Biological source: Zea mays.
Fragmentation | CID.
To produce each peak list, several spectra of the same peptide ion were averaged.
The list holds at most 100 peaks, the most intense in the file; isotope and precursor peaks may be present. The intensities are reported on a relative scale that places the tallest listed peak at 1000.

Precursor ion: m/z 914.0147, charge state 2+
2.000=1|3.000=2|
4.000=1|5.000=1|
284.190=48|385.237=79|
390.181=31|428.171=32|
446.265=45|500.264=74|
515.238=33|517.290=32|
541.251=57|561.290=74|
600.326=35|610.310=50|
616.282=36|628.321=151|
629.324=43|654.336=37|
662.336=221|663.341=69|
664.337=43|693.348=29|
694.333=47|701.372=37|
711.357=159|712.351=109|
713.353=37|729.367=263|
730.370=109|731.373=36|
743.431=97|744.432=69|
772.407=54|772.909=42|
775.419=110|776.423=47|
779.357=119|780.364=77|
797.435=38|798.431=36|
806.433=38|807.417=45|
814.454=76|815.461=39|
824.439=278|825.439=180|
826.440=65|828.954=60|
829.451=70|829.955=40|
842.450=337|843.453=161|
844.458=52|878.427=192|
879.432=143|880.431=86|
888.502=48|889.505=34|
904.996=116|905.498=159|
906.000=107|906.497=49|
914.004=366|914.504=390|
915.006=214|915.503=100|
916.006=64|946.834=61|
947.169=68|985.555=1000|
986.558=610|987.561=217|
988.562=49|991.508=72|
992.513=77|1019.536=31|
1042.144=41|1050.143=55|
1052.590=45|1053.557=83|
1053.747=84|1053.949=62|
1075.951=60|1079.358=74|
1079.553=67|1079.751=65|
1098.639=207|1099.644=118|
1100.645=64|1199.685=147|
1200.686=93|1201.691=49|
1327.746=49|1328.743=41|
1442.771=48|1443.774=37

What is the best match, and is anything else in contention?
GLLTDQTLPLLTDSALR
ID confidence: 0.99

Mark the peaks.
446.27	y4
561.29	y5
662.34	y6
775.42	y7
888.50	y8
985.56	y9
1098.64	y10
1199.69	y11
1327.75	y12
1442.77	y13
772.41	y14 2+
828.95	y15 2+
284.19	b3
385.24	b4
500.26	b5
628.32	b6
729.37	b7
842.45	b8
1052.59	b10
610.31	b6-H2O
711.36	b7-H2O
824.44	b8-H2O
600.33	a6
701.37	a7
814.45	a8
905.00	prec-H2O 2+
905.50	prec-NH3 2+
914.00	prec 2+
629.32	b6 isotope
663.34	y6 isotope
664.34	y6 2nd isotope
712.35	b7-H2O isotope
713.35	b7-H2O 2nd isotope
730.37	b7 isotope
731.37	b7 2nd isotope
772.91	y14 2+ isotope
776.42	y7 isotope
815.46	a8 isotope
825.44	b8-H2O isotope
826.44	b8-H2O 2nd isotope
829.45	y15 2+ isotope
829.96	y15 2+ 2nd isotope
843.45	b8 isotope
844.46	b8 2nd isotope
889.51	y8 isotope
906.00	prec-NH3 2+ isotope
906.50	prec-NH3 2+ 2nd isotope
914.50	prec 2+ isotope
915.01	prec 2+ 2nd isotope
915.50	prec 2+ 3rd isotope
986.56	y9 isotope
987.56	y9 2nd isotope
988.56	y9 3rd isotope
1099.64	y10 isotope
1100.65	y10 2nd isotope
1200.69	y11 isotope
1201.69	y11 2nd isotope
1328.74	y12 isotope
1443.77	y13 isotope

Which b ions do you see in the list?
b3, b4, b5, b6, b7, b8 and b10.

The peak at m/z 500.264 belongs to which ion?
The signal at m/z 500.264 is annotated b5: the first 5 residues (GLLTD), charge 1+.